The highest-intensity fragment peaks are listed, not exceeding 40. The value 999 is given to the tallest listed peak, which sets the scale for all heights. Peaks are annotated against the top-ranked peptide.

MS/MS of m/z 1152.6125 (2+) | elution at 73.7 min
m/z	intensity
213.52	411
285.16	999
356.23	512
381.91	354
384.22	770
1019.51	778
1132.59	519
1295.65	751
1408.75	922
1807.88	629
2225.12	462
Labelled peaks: {"285.16": "b3", "356.23": "a4", "384.22": "b4", "1019.51": "y9", "1132.59": "y10", "1295.65": "y11", "1408.75": "y12", "1807.88": "y17"}
Candidates: {"LGNVLGGDAVIYLNVDNETLSK": "90%"}
Mods: none
Elemental formula: C101H166N26O35
Calculated monoisotopic mass: 2303.2009 Da
Precursor error: +4.1 ppm
Explained intensity: 83%
Backbone bonds with an ion: 7 of 21
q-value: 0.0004
Order not shown by the fragments: L1-N3, G6-V10, N14-K22

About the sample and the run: Sample source (organism): Saccharomyces cerevisiae. Experimental condition: material: mitochondria; genotype: fmp40 deletion; method: Orbitrap Exploris 480, DDA positive mode. Digestion was done with trypsin. Precursor fragmentation: HCD.